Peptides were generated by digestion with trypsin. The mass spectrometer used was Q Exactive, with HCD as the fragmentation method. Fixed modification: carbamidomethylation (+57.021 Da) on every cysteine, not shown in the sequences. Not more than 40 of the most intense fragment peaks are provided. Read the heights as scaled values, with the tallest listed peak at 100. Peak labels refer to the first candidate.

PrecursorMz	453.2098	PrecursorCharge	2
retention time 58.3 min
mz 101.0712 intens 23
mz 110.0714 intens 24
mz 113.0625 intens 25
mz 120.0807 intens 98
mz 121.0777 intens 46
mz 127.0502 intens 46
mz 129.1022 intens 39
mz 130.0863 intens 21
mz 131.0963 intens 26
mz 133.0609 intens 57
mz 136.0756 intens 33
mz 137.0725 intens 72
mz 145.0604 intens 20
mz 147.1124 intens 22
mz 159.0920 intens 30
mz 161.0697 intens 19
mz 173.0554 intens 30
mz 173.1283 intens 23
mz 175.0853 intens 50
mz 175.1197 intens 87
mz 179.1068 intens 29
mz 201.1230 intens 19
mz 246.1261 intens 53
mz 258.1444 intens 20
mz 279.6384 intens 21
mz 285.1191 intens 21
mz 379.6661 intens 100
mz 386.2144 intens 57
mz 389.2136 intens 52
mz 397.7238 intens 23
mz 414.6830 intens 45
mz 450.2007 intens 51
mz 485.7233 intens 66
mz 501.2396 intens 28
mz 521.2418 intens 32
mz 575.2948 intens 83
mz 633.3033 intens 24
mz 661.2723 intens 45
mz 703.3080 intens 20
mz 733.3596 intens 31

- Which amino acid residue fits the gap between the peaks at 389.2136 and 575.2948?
  Here the gap is 186.0812, a match for tryptophan (W) with its residue mass of 186.0793.

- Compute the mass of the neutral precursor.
  The expression (m/z − 1.00728) × 2 evaluates to 904.405 Da.

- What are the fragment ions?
  175.1197 [y1], 389.2136 [y3], 575.2948 [y4], 733.3596 [y6], 173.0554 [b2], 279.6384 [y4-NH3 2+], 145.0604 [a2], 159.0920 [W immonium]

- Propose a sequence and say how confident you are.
  GDGTWVDR (high)

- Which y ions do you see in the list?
  y1, y3, y4 and y6.

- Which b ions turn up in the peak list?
  b2.